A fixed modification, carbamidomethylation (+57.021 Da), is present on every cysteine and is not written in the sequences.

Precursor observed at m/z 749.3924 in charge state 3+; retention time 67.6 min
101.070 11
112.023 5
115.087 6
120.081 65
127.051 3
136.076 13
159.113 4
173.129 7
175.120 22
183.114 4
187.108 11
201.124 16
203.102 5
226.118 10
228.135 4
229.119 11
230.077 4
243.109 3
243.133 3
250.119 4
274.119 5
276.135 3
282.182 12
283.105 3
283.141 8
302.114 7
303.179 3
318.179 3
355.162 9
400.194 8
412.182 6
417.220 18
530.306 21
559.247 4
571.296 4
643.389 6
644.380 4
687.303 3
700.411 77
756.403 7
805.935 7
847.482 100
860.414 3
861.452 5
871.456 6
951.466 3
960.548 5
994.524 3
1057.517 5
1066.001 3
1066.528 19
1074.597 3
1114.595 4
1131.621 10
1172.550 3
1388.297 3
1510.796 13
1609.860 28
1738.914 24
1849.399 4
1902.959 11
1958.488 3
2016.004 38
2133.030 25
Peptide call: VSIEGPQEFQGNIFGLINQR
Estimated confidence: almost certain
Modified residues: none; Molecular formula: C100H156N28O31; Precursor mass error: +2.8 ppm; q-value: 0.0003; Residues the ladder does not order: V1-S2, I3-Q10
Ions assigned: 101.070: immonium Q | 120.081: immonium F | 159.113: a2 | 173.129: int(SI-CO) | 175.120: y1 | 183.114: int(SI-H2O) | 187.108: b2 | 201.124: int(SI) | 226.118: int(PQ) | 228.135: int(NI) | 243.109: int(NQ) | 243.133: int(IE) | 276.135: int(FQ) | 282.182: b3-H2O | 283.141: int(GPQ) | 303.179: y2 | 318.179: int(IFG) | 355.162: int(PQE) | 400.194: y3-NH3 | 412.182: int(EGPQ) | 417.220: y3 | 530.306: y4 | 643.389: y5 | 700.411: y6 | 847.482: y7 | 960.548: y8 | 1074.597: y9 | 1114.595: y10-NH3 | 1131.621: y10 | 1172.550: b11
Another precursor seems to contribute: IDNYEVFNVRDEVYSLLR, charge 3, m/z 748.72; its peaks: 229.119: b2 | 994.524: y8 | 1510.796: y12 | 1609.860: y13 | 1738.914: y14

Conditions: Sample details: organism: Treponema pedis; material: cell pellet. The digesting enzyme was trypsin. Run on Q Exactive.